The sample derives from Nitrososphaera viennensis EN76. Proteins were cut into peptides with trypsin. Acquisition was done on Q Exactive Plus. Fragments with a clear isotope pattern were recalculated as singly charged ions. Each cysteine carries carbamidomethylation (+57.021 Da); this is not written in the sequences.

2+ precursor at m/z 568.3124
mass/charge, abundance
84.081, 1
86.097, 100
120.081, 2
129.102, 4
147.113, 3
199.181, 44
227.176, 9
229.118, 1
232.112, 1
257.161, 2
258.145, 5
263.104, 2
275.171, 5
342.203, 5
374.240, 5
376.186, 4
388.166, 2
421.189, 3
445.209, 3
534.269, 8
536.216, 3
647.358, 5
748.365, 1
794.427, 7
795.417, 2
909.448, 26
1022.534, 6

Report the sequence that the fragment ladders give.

The precursor, m/z 568.3124 with charge state 2+, has neutral mass 1134.610 Da.

y series, read from the C-terminus, beginning at water plus a proton (19.018):
y1 147.113: +128.095 = K
y2 275.171: +128.058 = Q
y3 374.240: +99.069 = V
y4 534.269: +160.029 = C(+57.02)
y5 647.358: +113.089 = L/I
y6 794.427: +147.069 = F
y7 909.448: +115.021 = D
y8 1022.534: +113.086 = L/I
Taking the last y ion from MH+ leaves 113.08 = L/I

b series, N-terminal residue first, counted from a proton (1.007):
b2 227.176: +226.169 = a gap consistent with L/I + L/I
b3 342.203: +115.027 = D

The spectrum is assigned to ILDFLCVQK, calculated mass 1134.611 Da. Note that the steps do not separate L from I.

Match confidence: 0.99
Marked peaks:
84.081  K-NH3 immonium
86.097  L/I immonium
120.081  F immonium
129.102  y1-H2O
147.113  y1
199.181  a2
227.176  b2
229.118  int LD
257.161  y2-H2O
258.145  y2-NH3
263.104  int DF
275.171  y2
342.203  b3
374.240  y3
376.186  int LDF
388.166  int CVQ
421.189  int FLC
534.269  y4
536.216  int DFLC
647.358  y5
794.427  y6
909.448  y7
1022.534  y8